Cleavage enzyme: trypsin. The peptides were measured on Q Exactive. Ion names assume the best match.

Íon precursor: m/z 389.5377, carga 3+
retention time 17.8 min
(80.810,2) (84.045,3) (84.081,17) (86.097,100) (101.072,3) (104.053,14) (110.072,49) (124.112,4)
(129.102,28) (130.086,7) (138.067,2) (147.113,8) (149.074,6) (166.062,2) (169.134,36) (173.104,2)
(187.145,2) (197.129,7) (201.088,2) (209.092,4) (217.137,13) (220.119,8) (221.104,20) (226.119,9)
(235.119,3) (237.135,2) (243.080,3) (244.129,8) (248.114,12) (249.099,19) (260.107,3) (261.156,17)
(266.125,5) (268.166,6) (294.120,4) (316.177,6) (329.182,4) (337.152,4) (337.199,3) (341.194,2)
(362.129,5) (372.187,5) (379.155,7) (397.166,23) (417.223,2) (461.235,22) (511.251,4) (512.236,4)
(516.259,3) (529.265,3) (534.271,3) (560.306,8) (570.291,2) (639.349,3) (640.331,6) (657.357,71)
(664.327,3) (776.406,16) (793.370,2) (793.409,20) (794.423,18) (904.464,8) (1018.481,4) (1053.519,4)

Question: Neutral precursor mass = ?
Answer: 1165.591 Da [(m/z − 1.00728) × 3].

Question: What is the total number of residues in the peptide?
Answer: 10 residues long.

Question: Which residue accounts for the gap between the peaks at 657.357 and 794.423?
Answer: The gap amounts to 137.066; the matching residue is histidine (H) at residue mass 137.059.

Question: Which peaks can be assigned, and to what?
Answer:
mz,ion
147.11,y1
261.16,y2
461.24,y4
560.31,y5
657.36,y6
329.18,y6++
794.42,y7
1053.52,y9
129.10,y1-H2O
130.09,y1-NH3
244.13,y2-NH3
372.19,y3-H2O
639.35,y6-H2O
640.33,y6-NH3
776.41,y7-H2O
904.46,y8-H2O
217.14,a2
169.13,internal PV-CO
197.13,internal PV
201.09,internal AE
235.12,internal HP
260.11,internal MQ
266.13,internal QH
268.17,internal PVA
397.17,internal MQH
511.25,internal PVAEN
84.05,Imm-E-H2O
84.08,Imm-K-NH3
86.10,Imm-L/I
101.07,Imm-Q
104.05,Imm-M
110.07,Imm-H

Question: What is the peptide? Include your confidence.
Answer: IMQHPVAENK
How sure: 99%